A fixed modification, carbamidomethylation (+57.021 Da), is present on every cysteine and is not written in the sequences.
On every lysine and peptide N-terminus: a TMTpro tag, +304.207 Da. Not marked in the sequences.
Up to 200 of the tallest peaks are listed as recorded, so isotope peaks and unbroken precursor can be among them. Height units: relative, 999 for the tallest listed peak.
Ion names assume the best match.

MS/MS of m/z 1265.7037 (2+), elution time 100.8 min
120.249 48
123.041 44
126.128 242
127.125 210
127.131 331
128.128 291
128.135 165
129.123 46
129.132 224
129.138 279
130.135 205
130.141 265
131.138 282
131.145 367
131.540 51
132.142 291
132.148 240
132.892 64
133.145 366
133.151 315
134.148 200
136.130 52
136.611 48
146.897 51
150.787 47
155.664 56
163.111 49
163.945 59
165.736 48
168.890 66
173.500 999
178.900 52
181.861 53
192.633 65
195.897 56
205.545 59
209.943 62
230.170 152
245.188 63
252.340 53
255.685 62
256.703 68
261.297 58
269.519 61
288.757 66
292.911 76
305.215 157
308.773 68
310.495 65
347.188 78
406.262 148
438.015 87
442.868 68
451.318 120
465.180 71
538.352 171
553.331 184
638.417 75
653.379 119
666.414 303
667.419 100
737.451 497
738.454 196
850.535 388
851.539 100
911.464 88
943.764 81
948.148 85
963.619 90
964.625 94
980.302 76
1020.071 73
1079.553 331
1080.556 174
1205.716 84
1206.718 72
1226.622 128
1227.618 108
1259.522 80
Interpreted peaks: 451.318 y1 +K, 538.352 y2 +S, 653.379 y3 +D, 911.464 y5 +EE, 1079.553 y7 +PA, 1226.622 y8 +F, 406.262 b1 +T, 553.331 b2 +F, 666.414 b3 +L, 737.451 b4 +A, 850.535 b5 +L, 963.619 b6 +I, 1205.716 b8 +NQ, 638.417 a3, 305.215 cleaved tag, 126.128 reporter, 127.125 reporter, 127.131 reporter, 128.128 reporter, 128.135 reporter, 129.132 reporter, 129.138 reporter, 130.135 reporter, 130.141 reporter, 131.138 reporter, 131.145 reporter, 132.142 reporter, 132.148 reporter, 133.145 reporter, 133.151 reporter, 134.148 reporter, 667.419 b3 13C, 738.454 b4 13C, 851.539 b5 13C, 964.625 b6 13C, 1080.556 y7 13C, 1206.718 b8 13C, 1227.618 y8 13C
Top hit: TFLALINQVFPAEEDSK - 0.99
Elemental formula: C104[13C]14H186N22[15N]4O34 | Calculated monoisotopic mass: 2529.3976 Da | Intensity explained: 69% | Cleavages seen: 13 of 16 | Protein match: Unconventional myosin-VI (Myo6, A0A8I6ACM8) | Protein positions: 40-56 | Precursor neutral mass: 2529.393 Da

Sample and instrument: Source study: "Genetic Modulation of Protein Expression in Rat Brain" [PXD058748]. The sample was sourced from Rattus norvegicus. Recorded for this sample: material: whole brain. Digestion of the proteins employed trypsin. MS/MS on Orbitrap Fusion, fragmentation by HCD.